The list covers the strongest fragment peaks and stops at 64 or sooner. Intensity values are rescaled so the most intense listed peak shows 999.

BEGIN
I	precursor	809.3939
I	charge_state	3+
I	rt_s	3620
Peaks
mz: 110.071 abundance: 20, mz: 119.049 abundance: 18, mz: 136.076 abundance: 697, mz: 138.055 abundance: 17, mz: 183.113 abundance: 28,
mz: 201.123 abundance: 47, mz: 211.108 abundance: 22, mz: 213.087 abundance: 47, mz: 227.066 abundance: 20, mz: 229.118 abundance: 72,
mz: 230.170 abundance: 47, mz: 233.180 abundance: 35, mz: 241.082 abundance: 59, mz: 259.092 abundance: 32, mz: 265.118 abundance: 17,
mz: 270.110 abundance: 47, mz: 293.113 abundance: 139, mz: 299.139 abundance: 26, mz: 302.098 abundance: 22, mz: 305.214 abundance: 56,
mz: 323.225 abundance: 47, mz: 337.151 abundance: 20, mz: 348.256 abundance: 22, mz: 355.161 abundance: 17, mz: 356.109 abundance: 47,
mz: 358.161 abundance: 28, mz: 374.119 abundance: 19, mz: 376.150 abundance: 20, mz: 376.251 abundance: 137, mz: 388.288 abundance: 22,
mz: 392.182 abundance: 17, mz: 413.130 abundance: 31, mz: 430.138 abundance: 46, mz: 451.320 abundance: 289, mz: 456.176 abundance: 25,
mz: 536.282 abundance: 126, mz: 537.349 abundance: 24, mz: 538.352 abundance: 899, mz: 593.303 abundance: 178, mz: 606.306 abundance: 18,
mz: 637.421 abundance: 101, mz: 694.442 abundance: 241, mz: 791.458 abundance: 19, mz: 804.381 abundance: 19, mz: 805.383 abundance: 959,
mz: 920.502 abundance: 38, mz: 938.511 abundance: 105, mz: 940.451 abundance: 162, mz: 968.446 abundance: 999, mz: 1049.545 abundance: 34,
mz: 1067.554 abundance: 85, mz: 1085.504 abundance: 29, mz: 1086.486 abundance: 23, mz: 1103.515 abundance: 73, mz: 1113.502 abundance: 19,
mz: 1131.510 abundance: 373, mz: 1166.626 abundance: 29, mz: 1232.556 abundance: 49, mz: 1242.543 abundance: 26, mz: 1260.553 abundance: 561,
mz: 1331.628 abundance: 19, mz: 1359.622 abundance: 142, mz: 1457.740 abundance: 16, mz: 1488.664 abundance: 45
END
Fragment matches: 136.076 Imm-Y; 201.123 int(EV-CO); 211.108 int(EV-H2O); 213.087 int(PD); 229.118 int(EV); 241.082 int(EE-H2O); 259.092 int(EE); 265.118 int(YE-CO); 270.110 int(GPD); 293.113 int(YE); 302.098 int(EDG); 305.214 tag ion; 348.256 a1; 356.109 int(EED-H2O); 358.161 int(EVE); 374.119 int(EED); 376.150 int(PDY); 376.251 b1; 392.182 int(YEV); 430.138 int(C[+57.0215]GPD); 451.320 y1; 456.176 int(YYE); 536.282 b2; 538.352 y2; 593.303 b3; 637.421 y3; 694.442 y4; 791.458 y5-H2O; 805.383 b5; 920.502 y6-H2O; 938.511 y6; 940.451 a6; 968.446 b6; 1049.545 y7-H2O; 1067.554 y7; 1103.515 a7; 1113.502 b7-H2O; 1131.510 b7; 1166.626 y8; 1232.556 a8; 1242.543 b8-H2O; 1260.553 b8; 1331.628 a9; 1359.622 b9; 1488.664 b10
Potential peptides:
  [+304.2071]-AC[+57.0215]GPDYYEVEEDGVSK[+304.2071] (prob. 99%)
Modifications: a TMTpro tag on the N-terminus, carbamidomethylation on C2 and a TMTpro tag on K16; Mass error: -0.2 ppm; Cleavages seen: 13 of 15; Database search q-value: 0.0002; Taxon: Rattus norvegicus; Observed mass: 2425.160 Da; Order taken from the database: P4-D5, E11-D12

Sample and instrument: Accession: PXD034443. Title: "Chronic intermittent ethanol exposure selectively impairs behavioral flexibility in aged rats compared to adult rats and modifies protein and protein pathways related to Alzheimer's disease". The material is from Rattus norvegicus. Sample conditions: material: hippocampus; time: aged (70 weeks old at start); tmt mix: ethanol gavage and water gavage rats; fraction: 10. The peptides result from digestion with trypsin. Tandem mass spectra were obtained on Q Exactive HF.